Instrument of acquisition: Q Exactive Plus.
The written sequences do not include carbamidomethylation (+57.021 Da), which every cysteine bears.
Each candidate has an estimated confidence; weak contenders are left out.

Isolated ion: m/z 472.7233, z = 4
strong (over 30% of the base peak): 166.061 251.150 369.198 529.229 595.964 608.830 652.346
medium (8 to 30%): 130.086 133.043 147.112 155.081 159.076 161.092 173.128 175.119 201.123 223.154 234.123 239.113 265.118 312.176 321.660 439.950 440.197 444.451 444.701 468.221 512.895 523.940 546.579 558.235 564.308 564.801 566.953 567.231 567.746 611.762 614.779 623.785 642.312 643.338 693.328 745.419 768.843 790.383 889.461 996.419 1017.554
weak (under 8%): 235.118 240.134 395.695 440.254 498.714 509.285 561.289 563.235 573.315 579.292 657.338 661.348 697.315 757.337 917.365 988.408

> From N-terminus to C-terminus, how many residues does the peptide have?
It contains 16 residues.

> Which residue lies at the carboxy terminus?
R (arginine).

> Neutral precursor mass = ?
Neutral mass: 1886.864 Da; formula: (m/z − 1.00728) × 4.

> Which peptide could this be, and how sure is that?
IHTGEKPHACDICGHR
Reliability: high

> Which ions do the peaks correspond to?
imm. C(cam) = 133.04, y1 = 175.12, a2 = 223.15, b2 = 251.15, y4 2+ = 265.12, y2 = 312.18, y5 2+ = 321.66, y3 = 369.20, y15 4+ = 444.45, y15 4+ isotope = 444.70, p-H2O 4+ = 468.22, y13 3+ = 512.90, y4 = 529.23, y14 3+ = 546.58, y9 2+ = 563.24, y10 2+ = 611.76, b11-H2O 2+ = 614.78, b11 2+ = 623.79, y5 = 642.31, y6 = 757.34, y13 2+ = 768.84, y7 = 917.37, y8 = 988.41